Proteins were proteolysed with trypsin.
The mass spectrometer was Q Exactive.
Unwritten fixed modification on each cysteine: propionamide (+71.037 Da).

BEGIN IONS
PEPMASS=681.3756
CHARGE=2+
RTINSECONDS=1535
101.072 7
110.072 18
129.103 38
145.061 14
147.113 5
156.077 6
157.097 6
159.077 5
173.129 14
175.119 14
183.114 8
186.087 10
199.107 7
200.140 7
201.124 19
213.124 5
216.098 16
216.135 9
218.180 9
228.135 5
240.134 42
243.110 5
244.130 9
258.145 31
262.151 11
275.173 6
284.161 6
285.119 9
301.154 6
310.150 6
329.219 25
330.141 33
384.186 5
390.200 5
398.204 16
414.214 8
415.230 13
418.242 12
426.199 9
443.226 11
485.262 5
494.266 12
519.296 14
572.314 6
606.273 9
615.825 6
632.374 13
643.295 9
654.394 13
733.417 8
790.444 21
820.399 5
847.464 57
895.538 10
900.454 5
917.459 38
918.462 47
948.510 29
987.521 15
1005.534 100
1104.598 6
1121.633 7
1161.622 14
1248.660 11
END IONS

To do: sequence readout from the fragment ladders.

The precursor m/z of 681.3756 at charge 2+ translates to a neutral mass of 1360.737 Da.

The y series is read from the C-terminus and starts from water plus a proton (19.018):
y1 175.119: +156.101 = R
y2 262.151: +87.032 = S
y ion 418.242: +156.091 = maybe R, or G + V; order not shown
y ion 632.374: +214.132 = maybe L/I + T; order not shown
y ion 733.417: +101.043 = T
y ion 790.444: +57.027 = G
y ion 847.464: +57.020 = G
y ion 948.510: +101.046 = T
y ion 1005.534: +57.024 = G
y ion 1104.598: +99.064 = V
y ion 1161.622: +57.024 = G
y ion 1248.660: +87.038 = S
Remaining mass between the last y ion and MH+: 113.08 = L/I

With a proton (1.007) as the starting point, the b ladder from the N-terminus reads:
b2 201.124: +200.117 = maybe L/I + S, or T + V; order not shown
b3 258.145: +57.021 = G

From these steps alone: LSGVGTGGT{214.132}{156.091}SR. Leu and Ile weigh the same, so both are written L.

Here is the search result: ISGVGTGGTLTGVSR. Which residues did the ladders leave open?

The gap of 214.132 is LT, calculated 214.132.
The gap of 156.091 is GV, calculated 156.090.
Whole peptide: calculated 1360.731 Da, measured 1360.737.

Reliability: firm, 99%
Peak assignments: 175.119 y1 +R, 262.151 y2 +S, 418.242 y4 +GV, 632.374 y6 +LT, 733.417 y7 +T, 790.444 y8 +G, 847.464 y9 +G, 948.510 y10 +T, 1005.534 y11 +G, 1104.598 y12 +V, 1161.622 y13 +G, 1248.660 y14 +S, 201.124 b2 +IS, 258.145 b3 +G, 415.230 y9-H2O 2+, 987.521 y11-H2O, 494.266 y11-H2O 2+, 615.825 y14-H2O 2+, 183.114 b2-H2O, 240.134 b3-H2O, 173.129 a2, 129.103 GV-CO internal, 145.061 SG internal, 157.097 GV internal, 159.077 GT internal, 216.098 GTG internal, 244.130 SGV internal